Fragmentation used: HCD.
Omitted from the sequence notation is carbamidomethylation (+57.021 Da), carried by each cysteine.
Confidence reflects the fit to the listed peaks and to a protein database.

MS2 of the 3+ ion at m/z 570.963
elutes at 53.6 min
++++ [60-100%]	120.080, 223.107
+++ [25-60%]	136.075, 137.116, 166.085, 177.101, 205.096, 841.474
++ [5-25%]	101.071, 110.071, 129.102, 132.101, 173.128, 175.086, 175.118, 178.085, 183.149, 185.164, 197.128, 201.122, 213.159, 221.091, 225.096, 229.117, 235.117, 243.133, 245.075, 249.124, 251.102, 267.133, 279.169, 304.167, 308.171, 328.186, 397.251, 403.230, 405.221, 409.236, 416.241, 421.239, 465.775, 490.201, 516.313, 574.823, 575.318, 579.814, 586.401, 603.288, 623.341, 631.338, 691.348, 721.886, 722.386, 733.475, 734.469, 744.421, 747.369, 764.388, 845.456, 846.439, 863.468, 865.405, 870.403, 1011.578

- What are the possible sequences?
  * SYQSPHGIPIDLLDR, 0.99

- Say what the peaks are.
  Q immonium at 101.07; H immonium at 110.07; Y immonium at 136.08; y1 at 175.12; a2 at 223.11; b2 at 251.10; int HGI at 308.17; y3 at 403.23; int PHGI at 405.22; y7++ at 421.24; y4 at 516.31; y10++ at 574.82; y11++ at 623.34; y5 at 631.34; y13-H2O++ at 721.89; y13-NH3++ at 722.39; y6 at 744.42; y7 at 841.47; b8 at 870.40; y9 at 1011.58